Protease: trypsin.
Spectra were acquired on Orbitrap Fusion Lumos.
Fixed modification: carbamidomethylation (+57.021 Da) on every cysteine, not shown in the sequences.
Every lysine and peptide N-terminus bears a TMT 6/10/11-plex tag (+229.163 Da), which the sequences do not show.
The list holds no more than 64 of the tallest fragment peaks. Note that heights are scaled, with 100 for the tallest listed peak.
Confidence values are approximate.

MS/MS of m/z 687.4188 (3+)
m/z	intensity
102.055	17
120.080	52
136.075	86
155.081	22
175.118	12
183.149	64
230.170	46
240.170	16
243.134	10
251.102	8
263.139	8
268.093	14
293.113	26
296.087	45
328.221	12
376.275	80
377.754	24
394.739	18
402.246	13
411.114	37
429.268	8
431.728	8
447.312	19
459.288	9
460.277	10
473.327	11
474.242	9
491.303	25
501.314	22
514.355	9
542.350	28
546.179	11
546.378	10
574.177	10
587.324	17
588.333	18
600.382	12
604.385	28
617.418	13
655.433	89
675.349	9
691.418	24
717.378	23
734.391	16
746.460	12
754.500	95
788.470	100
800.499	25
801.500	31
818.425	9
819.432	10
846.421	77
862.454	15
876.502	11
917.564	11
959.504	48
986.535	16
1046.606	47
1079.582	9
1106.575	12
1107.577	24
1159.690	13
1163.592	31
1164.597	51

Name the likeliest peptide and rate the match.
* AAGILVYELLPSLDK, 99%

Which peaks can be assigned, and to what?
376.275 is y1; 491.303 is y2; 604.385 is y3; 691.418 is y4; 788.470 is y5; 394.739 is y5 2+; 429.268 is b3; 542.350 is b4; 655.433 is b5; 754.500 is b6; 917.564 is b7; 1046.606 is b8; 1159.690 is b9; 514.355 is a4; 102.055 is imm. E; 136.075 is imm. Y; 230.170 is whole tag